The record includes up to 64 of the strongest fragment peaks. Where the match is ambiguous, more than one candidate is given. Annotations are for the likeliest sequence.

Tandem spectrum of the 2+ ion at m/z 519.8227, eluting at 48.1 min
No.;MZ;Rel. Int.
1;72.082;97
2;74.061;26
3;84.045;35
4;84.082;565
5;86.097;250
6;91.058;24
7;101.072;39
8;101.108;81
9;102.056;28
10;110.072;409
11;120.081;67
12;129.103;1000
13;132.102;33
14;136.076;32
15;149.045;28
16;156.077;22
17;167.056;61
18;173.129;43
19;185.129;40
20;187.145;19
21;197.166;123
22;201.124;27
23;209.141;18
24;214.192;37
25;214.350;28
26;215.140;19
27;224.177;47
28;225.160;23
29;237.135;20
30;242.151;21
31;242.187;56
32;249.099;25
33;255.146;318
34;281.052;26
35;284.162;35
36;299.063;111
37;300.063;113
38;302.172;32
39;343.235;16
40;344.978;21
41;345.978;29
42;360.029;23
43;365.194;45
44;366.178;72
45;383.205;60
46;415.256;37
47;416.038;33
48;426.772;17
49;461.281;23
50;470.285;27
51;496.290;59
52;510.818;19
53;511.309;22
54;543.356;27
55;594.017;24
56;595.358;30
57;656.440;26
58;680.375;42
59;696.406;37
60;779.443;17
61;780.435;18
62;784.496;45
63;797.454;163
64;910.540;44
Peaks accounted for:
- 84.082: Imm-K-NH3
- 110.072: Imm-H
- 255.146: y2
- 86.097: Imm-L/I
- 797.454: y7
- 72.082: Imm-V
- 101.108: a1
- 366.178: y3-NH3
- 383.205: y3
- 496.290: y4
- 242.187: b2
- 224.177: b2-H2O
- 365.194: y3-H2O
- 784.496: b7
- 910.540: y8
- 173.129: internal TV-CO
- 101.072: Imm-Q
- 696.406: y6
- 214.192: a2
- 415.256: internal ITTV
- 284.162: internal TTV-H2O
- 84.045: Imm-Q-NH3
- 302.172: internal TTV
- 595.358: y5
- 543.356: b5
- 201.124: internal TV
- 656.440: b6
- 74.061: Imm-T
- 225.160: b2-NH3
- 461.281: b8(2+)
- 511.309: p-NH3(2+)
- 242.151: internal IQ
- 237.135: y2-H2O
- 215.140: internal IT
- 510.818: p-H2O(2+)
- 187.145: internal IT-CO
- 780.435: y7-NH3
- 779.443: y7-H2O
- 343.235: b3
Peptide call: KITTVIQHV
Probability: 99%
PTMs: none; Elemental formula: C47H83N13O13; Precursor error: +7.2 ppm; Bond coverage: 8 of 8; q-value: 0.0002; Protein match: Centromere protein H (CENPH, Q9H3R5); Location: 207-215; Organism: Homo sapiens; Order not shown by the fragments: none

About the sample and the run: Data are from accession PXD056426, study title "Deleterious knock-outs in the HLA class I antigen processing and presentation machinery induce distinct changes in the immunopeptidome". The material is from Homo sapiens. Sample conditions: strain: HAP1; material: cultured cells; extract: HLA class I immunopeptides (W6/32 immunoprecipitation). The peptides under study were measured in the absence of a protease digestion step. The fragmentation method was HCD, and the measurements were made on Q Exactive HF.